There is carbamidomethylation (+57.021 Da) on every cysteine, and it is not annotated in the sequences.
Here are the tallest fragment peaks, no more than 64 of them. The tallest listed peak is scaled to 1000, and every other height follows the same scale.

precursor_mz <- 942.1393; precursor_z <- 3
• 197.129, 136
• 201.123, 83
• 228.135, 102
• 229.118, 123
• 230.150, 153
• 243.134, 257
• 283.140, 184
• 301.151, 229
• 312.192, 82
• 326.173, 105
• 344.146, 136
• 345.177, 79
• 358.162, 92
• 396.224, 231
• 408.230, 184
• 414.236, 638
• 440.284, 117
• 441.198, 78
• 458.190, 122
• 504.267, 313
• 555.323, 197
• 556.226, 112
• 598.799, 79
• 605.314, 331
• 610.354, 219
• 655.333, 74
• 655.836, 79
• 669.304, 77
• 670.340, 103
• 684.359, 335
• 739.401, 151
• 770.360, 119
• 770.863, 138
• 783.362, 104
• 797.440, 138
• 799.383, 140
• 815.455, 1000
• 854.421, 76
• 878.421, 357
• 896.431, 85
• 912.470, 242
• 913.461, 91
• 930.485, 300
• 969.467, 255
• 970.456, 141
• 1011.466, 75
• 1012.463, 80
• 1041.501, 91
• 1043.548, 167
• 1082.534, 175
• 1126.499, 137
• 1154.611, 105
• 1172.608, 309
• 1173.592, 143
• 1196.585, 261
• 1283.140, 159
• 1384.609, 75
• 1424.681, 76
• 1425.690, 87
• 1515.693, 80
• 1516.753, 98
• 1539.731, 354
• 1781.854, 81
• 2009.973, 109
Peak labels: 197.129 PV internal | 201.123 VE-CO internal | 228.135 LN internal | 229.118 VE internal | 230.150 TK internal | 243.134 y2-H2O | 283.140 b3-H2O | 301.151 b3 | 312.192 PLT internal | 326.173 PVE internal | 344.146 VED internal | 345.177 TKD internal | 358.162 y3-H2O | 396.224 b4-H2O | 408.230 y7++ | 414.236 b4 | 440.284 PLTK internal | 441.198 PVED internal | 458.190 DDLN internal | 504.267 y4 | 556.226 PVEDD internal | 598.799 b11++ | 605.314 y5 | 610.354 b6 | 655.333 b12++ | 655.836 b12++ M+1 | 684.359 PLTKDE internal | 739.401 b7 | 770.360 b14++ | 770.863 b14++ M+1 | 797.440 y7-H2O | 815.455 y7 | 854.421 b8 | 912.470 y8-H2O | 913.461 y8-NH3 | 930.485 y8 | 969.467 b9 | 1043.548 y9 | 1082.534 b10 | 1154.611 y10-H2O | 1172.608 y10 | 1196.585 b11 | 1424.681 b13 | 1425.690 b13 M+1 | 1539.731 b14 | 1781.854 b16 | 2009.973 b18
Best match: DGKLPVEDDLNLDDIELDPLTKDEL
Assignment confidence: near certain, 99%
Calculated mass: 2823.3913 Da
Cleavages seen: 17 of 24
Neutral mass: 2823.396 Da
Stretches of unproven order: D1-K3, P5-V6, P19-L20, K22-L25

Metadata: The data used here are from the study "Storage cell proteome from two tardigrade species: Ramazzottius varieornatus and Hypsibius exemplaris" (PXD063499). The study's record names Ramazzottius varieornatus and Hypsibius exemplaris. Sample details: material: storage cells; treatment: starved 48 h. Enzymatic digestion was performed using trypsin. Mass spectrometer: Orbitrap Exploris 480. Fragmentation method: HCD.